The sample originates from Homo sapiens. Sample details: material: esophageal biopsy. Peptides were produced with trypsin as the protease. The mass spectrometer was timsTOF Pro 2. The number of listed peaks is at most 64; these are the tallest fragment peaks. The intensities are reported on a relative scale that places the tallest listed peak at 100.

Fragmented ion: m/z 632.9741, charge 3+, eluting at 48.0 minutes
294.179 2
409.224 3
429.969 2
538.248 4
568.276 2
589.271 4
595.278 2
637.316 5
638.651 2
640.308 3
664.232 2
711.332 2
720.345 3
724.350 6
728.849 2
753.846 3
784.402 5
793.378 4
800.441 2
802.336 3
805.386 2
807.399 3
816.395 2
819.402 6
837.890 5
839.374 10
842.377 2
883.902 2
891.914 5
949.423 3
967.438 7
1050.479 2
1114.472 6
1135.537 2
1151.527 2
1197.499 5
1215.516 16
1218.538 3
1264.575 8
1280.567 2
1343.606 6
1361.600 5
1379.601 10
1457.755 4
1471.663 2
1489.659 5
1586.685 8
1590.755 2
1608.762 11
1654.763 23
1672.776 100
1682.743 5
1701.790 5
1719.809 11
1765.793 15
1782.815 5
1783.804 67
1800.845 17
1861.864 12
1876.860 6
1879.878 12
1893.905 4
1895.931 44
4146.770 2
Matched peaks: 294.179 [y2], 538.248 [y4], 637.316 [y5], 720.345 [y12-NH3^2], 724.350 [y6], 728.849 [y12^2], 793.378 [y13^2], 839.374 [y7], 883.902 [y15-NH3^2], 949.423 [y8-H2O], 967.438 [y8], 1114.472 [y9], 1197.499 [y10-H2O], 1215.516 [y10], 1343.606 [y11], 1471.663 [b13-NH3], 1586.685 [b14-NH3], 1608.762 [y14-CH4SO], 1654.763 [y14-H2O], 1672.776 [y14], 1719.809 [y15-CH4SO], 1765.793 [y15-H2O], 1783.804 [y15]
Proposed peptides:
* LQ(-nh3)SELKTM(ox)QDSVEDFK | tentative